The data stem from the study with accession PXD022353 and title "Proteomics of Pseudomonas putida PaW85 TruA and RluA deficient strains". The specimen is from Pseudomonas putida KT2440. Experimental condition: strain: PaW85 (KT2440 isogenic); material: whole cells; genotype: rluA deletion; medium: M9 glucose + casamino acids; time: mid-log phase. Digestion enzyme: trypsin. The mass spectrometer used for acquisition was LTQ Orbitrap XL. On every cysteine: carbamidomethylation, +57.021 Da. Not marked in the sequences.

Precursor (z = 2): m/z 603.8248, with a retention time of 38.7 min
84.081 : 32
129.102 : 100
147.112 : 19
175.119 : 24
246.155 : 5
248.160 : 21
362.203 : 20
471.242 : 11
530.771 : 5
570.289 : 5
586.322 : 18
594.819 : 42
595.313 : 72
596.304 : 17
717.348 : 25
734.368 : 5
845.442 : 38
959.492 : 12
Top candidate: RMPNAFKNTK (0.99)
Mods: none; Calculated mass: 1205.6339 Da; Precursor error: +0.9 ppm; Share of listed intensity explained: 85%; Bond coverage: 4 of 9; From protein: Hydrolase, isochorismatase family (PP_1826, Q88LV1); Residues: 103-112
Peak labels: 129.10 (y1-H2O), 595.31 (parent-NH3++), 594.82 (parent-H2O++), 845.44 (b7), 84.08 (immonium K-NH3), 717.35 (b6), 248.16 (y2), 362.20 (y3), 147.11 (y1), 959.49 (b8), 471.24 (b8-H2O++), 530.77 (b9++)